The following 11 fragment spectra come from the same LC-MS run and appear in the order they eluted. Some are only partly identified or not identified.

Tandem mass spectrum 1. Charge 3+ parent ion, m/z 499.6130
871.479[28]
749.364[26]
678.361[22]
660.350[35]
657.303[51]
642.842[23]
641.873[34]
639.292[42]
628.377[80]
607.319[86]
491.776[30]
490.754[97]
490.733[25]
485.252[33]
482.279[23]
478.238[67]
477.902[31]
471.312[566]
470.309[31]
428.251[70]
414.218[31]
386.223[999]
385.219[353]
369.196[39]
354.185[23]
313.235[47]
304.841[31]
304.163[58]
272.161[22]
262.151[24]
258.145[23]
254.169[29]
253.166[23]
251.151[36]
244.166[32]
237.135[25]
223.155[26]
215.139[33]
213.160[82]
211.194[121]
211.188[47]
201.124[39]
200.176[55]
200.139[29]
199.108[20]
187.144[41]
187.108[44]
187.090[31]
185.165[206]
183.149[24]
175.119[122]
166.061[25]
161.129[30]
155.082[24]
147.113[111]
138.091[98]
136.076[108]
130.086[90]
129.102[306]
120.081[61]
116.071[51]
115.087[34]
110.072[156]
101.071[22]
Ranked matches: no reliable match

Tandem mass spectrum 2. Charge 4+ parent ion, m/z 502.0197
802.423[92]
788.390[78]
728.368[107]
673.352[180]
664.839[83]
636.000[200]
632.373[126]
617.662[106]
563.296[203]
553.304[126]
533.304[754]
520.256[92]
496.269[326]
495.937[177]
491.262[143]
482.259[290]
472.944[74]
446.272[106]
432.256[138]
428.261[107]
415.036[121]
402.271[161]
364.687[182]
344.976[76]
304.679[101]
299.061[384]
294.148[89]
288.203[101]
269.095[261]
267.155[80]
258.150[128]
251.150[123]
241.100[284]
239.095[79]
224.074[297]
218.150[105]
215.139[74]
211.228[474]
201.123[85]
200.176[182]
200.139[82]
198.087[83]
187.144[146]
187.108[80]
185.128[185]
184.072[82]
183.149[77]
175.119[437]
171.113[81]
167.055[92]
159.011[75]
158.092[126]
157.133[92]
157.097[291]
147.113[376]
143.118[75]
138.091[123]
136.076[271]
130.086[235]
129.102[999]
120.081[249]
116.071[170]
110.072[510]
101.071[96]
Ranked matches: unidentified

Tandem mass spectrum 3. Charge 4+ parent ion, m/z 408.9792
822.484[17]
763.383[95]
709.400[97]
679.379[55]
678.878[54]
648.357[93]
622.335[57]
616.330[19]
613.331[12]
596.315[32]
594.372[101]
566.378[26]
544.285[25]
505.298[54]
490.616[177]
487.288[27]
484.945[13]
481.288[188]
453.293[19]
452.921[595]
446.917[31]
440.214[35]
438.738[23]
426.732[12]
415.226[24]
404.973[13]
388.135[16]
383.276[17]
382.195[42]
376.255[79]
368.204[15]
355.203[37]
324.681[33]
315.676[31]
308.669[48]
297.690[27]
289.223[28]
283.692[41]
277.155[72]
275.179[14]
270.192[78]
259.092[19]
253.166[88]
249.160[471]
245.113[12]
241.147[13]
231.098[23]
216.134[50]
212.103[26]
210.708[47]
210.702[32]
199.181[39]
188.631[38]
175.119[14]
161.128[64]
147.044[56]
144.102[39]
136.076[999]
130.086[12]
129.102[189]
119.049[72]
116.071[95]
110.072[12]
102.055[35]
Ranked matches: unknown

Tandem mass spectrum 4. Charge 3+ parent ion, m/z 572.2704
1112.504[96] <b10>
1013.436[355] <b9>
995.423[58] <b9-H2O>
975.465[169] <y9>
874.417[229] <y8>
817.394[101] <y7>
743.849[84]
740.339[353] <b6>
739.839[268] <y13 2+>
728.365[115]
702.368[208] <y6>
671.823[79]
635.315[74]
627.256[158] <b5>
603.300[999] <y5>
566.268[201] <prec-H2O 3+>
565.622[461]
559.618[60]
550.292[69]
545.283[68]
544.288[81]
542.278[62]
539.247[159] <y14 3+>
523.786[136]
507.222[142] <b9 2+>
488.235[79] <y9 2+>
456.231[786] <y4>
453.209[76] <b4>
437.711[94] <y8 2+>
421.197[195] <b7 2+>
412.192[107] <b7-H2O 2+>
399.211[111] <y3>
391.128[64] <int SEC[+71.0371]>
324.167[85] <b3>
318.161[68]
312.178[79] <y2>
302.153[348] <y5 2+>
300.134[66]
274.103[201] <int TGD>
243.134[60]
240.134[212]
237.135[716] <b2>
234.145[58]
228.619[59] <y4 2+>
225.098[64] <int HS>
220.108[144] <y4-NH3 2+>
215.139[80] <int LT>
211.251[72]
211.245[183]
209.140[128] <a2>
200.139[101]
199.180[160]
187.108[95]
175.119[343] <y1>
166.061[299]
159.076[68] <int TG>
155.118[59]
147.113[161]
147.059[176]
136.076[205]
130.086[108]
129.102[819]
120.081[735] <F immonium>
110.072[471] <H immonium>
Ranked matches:
1. VHSEC[+71.0371]LTGDVFGSHR (confidence 0.90)

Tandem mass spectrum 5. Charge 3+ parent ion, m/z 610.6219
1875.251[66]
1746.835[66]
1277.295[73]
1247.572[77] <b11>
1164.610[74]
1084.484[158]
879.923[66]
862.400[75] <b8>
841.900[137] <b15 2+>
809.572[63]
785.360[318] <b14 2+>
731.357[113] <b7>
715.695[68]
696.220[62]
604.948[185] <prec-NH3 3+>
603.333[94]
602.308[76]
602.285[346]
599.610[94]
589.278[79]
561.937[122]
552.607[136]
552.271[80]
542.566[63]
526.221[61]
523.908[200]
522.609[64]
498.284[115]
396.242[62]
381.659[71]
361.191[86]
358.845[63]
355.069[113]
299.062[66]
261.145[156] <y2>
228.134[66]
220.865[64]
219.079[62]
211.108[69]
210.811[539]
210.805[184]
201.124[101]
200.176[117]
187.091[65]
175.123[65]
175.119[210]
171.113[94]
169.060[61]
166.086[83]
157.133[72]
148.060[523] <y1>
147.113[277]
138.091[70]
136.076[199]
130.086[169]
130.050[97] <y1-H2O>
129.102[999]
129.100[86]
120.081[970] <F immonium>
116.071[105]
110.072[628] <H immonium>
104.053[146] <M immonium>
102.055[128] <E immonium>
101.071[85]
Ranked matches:
1. KGLDSETMFTHHANLE (confidence 0.80)

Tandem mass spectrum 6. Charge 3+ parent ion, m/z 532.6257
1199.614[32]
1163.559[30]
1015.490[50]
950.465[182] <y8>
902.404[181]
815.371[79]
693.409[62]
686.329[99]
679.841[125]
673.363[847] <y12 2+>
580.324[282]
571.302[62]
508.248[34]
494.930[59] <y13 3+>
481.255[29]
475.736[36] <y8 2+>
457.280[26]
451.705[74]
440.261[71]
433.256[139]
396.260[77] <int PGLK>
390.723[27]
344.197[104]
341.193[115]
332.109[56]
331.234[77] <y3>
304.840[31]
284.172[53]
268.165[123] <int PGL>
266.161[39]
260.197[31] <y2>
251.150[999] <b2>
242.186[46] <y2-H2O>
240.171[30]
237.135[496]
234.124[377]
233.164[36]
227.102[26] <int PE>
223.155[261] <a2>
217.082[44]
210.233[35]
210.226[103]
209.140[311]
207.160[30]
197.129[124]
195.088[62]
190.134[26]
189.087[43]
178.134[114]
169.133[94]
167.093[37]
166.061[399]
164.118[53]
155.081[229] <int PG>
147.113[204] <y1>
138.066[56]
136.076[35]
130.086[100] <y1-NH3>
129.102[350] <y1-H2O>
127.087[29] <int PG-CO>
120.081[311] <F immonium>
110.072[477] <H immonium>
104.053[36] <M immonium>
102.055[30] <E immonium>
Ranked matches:
1. LHPGLKPEMFDALK (confidence 0.90)
PTMs: none
Bonds covered: 6 of 13

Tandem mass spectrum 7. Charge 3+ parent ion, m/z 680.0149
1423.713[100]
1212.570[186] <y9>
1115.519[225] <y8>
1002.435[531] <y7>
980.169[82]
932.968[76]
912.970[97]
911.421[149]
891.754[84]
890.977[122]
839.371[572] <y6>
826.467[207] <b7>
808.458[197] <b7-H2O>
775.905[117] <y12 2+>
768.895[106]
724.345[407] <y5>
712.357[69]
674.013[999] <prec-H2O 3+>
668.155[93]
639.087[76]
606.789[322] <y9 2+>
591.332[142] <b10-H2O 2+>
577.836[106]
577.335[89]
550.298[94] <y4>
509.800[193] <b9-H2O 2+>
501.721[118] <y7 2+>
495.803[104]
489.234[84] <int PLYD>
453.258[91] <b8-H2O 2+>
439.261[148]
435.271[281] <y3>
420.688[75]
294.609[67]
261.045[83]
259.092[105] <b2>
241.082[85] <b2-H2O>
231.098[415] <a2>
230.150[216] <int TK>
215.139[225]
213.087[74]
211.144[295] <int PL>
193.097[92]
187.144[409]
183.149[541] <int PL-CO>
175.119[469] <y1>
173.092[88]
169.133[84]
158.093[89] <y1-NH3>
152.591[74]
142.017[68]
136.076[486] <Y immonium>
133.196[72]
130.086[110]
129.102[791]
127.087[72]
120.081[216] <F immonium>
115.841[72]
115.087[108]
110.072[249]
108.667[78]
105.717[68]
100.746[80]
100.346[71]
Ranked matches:
1. EETKKPLPLYDC[+71.0371]DLFR (confidence 0.90)

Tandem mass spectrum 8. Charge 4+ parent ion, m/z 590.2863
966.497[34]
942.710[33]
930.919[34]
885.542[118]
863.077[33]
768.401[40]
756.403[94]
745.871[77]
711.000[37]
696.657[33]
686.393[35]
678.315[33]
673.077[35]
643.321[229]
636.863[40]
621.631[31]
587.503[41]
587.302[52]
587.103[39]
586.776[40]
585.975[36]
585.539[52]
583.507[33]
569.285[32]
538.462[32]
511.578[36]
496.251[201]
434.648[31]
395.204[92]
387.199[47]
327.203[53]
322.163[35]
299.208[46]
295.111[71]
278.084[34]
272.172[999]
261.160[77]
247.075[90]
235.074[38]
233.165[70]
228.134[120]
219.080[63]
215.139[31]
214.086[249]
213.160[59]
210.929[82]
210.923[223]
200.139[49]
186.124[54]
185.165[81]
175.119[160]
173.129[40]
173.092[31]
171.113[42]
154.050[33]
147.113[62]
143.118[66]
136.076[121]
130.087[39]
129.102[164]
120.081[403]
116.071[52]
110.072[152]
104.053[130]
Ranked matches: unassigned

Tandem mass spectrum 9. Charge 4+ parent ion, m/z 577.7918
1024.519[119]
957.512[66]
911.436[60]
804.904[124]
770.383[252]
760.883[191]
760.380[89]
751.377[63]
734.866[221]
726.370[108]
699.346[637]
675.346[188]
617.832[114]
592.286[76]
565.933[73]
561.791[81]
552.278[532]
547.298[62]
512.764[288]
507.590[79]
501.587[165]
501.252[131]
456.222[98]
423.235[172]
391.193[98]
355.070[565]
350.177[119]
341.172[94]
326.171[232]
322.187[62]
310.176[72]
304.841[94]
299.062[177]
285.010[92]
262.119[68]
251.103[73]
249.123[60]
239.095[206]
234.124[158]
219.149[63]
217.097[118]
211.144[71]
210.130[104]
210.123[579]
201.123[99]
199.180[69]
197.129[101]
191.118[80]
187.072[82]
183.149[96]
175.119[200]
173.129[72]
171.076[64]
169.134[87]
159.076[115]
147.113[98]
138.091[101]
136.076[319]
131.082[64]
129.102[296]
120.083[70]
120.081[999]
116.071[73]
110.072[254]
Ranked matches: unidentified

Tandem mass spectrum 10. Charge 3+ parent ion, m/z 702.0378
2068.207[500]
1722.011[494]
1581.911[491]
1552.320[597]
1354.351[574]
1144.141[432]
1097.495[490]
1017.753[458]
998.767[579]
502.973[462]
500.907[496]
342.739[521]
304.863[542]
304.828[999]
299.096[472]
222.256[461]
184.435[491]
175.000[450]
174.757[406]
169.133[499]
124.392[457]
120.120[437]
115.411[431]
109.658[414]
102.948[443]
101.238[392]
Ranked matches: unknown

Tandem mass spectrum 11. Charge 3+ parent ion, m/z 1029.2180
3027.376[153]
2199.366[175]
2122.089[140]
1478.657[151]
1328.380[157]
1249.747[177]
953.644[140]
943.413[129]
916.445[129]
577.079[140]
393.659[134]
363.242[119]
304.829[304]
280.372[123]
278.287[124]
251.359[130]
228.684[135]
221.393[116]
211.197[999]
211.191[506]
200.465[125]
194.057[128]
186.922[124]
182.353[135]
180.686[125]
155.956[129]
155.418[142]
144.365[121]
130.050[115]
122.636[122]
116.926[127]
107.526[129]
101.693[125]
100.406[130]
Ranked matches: unknown

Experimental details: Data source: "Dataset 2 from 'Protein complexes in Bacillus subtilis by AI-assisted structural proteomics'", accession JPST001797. The sample was sourced from Bacillus subtilis subsp. subtilis str. 168. In-cell DSSO crosslinking, lysis, insoluble debris fraction, tryptic digestion, SCX enrichment/fractionation then peptide SEC; LC-MS/MS on Q Exactive HF with Ultimate 3000 UHPLC. Recorded for this sample: strain: 168; material: cell debris (insoluble fraction); treatment: in-cell crosslinking with DSSO; fraction: SCX 14. Digestion was done with trypsin. The peptides were measured on Q Exactive HF.